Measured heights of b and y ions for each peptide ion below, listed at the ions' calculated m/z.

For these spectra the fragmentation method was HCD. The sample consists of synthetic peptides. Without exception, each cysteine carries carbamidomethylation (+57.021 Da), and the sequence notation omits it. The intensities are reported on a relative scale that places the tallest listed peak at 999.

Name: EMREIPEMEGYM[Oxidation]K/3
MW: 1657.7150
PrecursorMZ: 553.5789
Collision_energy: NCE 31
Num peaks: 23
147.113 210 y(1)
261.090 50 b(2)
273.621 20 b(4)^2
294.148 170 y(2)
322.141 80 y(5)^2
330.163 50 b(5)^2
378.689 140 b(6)^2
387.662 60 y(6)^2
417.191 30 b(3)
443.210 50 b(7)^2
452.183 20 y(7)^2
457.212 60 y(3)
500.709 380 y(8)^2
514.233 450 y(4)
546.234 390 b(4)
643.276 430 y(5)
659.318 999 b(5)
756.371 40 b(6)
774.316 470 y(6)
885.413 659 b(7)
903.359 160 y(7)
1000.411 130 y(8)
1016.454 80 b(8)

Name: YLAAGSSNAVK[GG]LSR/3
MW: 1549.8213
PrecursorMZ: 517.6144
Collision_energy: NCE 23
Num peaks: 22
175.119 20 y(1)
262.151 40 y(2)
277.155 260 b(2)
309.190 20 y(4)^2
348.192 70 b(3)
358.724 20 y(5)^2
375.235 40 y(3)
419.229 30 b(4)
476.250 10 b(5)
494.780 20 y(8)^2
538.296 40 y(9)^2
566.807 160 y(10)^2
602.326 210 y(11)^2
617.373 110 y(4)
637.844 999 y(12)^2
694.386 350 y(13)^2
716.441 70 y(5)
764.357 10 b(8)
787.478 30 y(6)
835.394 20 b(9)
901.521 20 y(7)
988.553 10 y(8)

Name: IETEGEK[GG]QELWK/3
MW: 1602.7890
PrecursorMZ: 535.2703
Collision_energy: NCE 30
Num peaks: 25
147.113 569 y(1)
243.134 909 b(2)
333.192 769 y(2)
344.182 70 b(3)
446.276 300 y(3)
451.217 10 b(7)^2
473.261 180 y(6)^2
530.246 20 b(5)
537.783 130 y(7)^2
566.293 579 y(8)^2
575.319 390 y(4)
579.767 20 b(9)^2
630.815 210 y(9)^2
636.309 20 b(10)^2
659.288 120 b(6)
681.338 999 y(10)^2
703.377 470 y(5)
745.860 430 y(11)^2
901.426 20 b(7)
945.515 270 y(6)
1029.485 80 b(8)
1074.558 90 y(7)
1131.579 440 y(8)
1158.527 50 b(9)
1260.622 50 y(9)

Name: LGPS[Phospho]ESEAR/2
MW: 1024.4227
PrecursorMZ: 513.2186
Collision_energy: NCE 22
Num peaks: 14
171.113 40 b(2)
175.119 30 y(1)
246.156 130 y(2)
375.199 20 y(3)
428.166 999 y(7)^2
435.164 20 b(4)
456.677 410 y(8)^2
462.231 120 y(4)
564.207 20 b(5)
591.273 70 y(5)
758.272 20 y(6)
780.281 20 b(7)
855.324 30 y(7)
912.346 70 y(8)

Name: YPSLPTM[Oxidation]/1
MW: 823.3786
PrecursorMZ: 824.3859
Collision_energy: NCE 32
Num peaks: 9
166.053 160 y(1)
261.123 100 b(2)
267.101 200 y(2)
348.155 180 b(3)
364.154 999 y(3)
461.239 110 b(4)
477.238 90 y(4)
659.340 10 b(6)
661.323 50 y(6)

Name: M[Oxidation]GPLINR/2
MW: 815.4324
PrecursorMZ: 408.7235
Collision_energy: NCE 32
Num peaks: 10
175.119 529 y(1)
205.064 230 b(2)
289.162 380 y(2)
302.117 90 b(3)
306.695 320 y(5)^2
402.246 849 y(3)
415.201 20 b(4)
515.330 709 y(4)
612.383 999 y(5)
669.404 769 y(6)